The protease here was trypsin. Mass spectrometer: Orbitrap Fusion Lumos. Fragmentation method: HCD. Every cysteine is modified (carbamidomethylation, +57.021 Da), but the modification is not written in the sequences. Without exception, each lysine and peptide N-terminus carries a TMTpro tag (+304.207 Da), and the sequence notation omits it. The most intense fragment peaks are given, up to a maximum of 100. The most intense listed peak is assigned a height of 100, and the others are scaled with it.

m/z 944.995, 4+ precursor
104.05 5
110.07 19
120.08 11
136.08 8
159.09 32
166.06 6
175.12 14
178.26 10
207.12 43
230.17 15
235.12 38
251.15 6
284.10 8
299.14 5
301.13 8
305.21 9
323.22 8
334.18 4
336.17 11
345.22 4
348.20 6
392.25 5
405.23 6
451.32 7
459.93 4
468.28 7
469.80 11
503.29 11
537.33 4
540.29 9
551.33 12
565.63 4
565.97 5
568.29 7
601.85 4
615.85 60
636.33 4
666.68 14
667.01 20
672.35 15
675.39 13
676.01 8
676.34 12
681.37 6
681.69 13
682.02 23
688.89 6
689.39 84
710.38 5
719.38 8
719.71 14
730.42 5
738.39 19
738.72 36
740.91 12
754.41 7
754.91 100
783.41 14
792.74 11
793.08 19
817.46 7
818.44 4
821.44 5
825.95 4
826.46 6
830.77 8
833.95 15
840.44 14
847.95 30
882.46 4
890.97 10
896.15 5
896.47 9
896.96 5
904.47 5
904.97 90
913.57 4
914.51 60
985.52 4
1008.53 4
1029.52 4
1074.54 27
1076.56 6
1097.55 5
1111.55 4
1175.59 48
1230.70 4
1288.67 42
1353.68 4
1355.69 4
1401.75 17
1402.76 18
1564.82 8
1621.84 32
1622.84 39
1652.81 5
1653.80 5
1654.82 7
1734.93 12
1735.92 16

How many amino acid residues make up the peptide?
A total of 27 residues.

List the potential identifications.
SKNYEFMWNPHLGYILTCPSNLGTGLR
Posterior probability: 0.99

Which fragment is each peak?
104.05 → M immonium
110.07 → H immonium
120.08 → F immonium
136.08 → Y immonium
159.09 → W immonium
175.12 → y1
207.12 → internal PH-CO
235.12 → internal PH
251.15 → internal HL
299.14 → internal PSN
301.13 → internal WN
305.21 → cleaved tag
334.18 → internal LGY
345.22 → y3
348.20 → internal PHL
392.25 → b1
405.23 → internal PHLG
469.80 → b3++
503.29 → y5
551.33 → b4++
568.29 → internal PHLGY
615.85 → b5++
681.37 → internal PHLGYI
681.69 → b11+++
682.02 → b11+++ isotope
689.39 → b6++
719.38 → b12+++
719.71 → b12+++ isotope
730.42 → y7
738.39 → b13+++
738.72 → b13+++ isotope
754.91 → b7++
792.74 → b14+++
793.08 → b14+++ isotope
817.46 → y8
847.95 → b8++
904.97 → b9++
914.51 → y9
1074.54 → y10
1175.59 → y11
1230.70 → b5
1288.67 → y12
1401.75 → y13
1402.76 → y13 isotope
1564.82 → y14
1621.84 → y15
1622.84 → y15 isotope
1734.93 → y16
1735.92 → y16 isotope

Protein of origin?
Creatine kinase B-type (Ckb, Q04447), residues 266 to 292.